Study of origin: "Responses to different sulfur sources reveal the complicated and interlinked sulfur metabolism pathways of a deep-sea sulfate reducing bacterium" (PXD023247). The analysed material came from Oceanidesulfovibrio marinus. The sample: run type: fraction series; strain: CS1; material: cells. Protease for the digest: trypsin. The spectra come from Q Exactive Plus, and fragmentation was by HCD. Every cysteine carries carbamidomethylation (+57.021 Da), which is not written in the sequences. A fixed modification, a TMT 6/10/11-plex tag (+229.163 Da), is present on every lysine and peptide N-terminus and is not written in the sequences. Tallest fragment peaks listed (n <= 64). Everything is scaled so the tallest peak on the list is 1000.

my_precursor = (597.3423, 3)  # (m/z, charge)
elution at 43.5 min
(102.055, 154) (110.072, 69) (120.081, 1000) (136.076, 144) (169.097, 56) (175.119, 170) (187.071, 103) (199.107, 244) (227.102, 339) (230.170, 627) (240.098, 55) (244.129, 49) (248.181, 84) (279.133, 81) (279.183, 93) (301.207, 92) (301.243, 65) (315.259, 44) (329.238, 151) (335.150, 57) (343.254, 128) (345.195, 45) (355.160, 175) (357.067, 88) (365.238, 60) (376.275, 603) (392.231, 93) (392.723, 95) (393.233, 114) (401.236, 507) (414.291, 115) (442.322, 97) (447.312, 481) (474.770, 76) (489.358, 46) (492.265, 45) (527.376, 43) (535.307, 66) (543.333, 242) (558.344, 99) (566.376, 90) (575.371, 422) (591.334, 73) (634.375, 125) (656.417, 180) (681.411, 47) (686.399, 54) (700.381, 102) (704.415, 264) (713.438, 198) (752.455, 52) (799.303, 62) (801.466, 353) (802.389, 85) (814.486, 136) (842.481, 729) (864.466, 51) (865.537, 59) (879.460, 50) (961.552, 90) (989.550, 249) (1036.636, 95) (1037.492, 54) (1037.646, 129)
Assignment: ALELGEFPEQAK
Reliability: high, 99%
Modified residues: only the fixed ones; Backbone bonds with an ion: 11 of 11; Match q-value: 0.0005; Protein: PEP-CTERM system TPR-repeat protein PrsT (prsT, A0A6P1ZFK3); Species: Oceanidesulfovibrio marinus; Neutral mass: 1789.005 Da
Identified fragments: y_1 = 376.28, y_2 = 447.31, y_3 = 575.37, y_4 = 704.42, y_5 = 801.47, y_5++ = 401.24, y_6++ = 474.77, b_1 = 301.21, b_2 = 414.29, b_3 = 543.33, b_4 = 656.42, b_5 = 713.44, b_6 = 842.48, b_7 = 989.55, y_3-NH3 = 558.34, y_4-H2O = 686.40, y_5-H2O++ = 392.23, y_5-NH3++ = 392.72, a_6 = 814.49, a_7 = 961.55, precursor-H2O+++ = 591.33, GE internal = 187.07, PE-CO internal = 199.11, PE internal = 227.10, PEQ internal = 355.16, immonium E = 102.06, immonium F = 120.08, cleaved tag = 230.17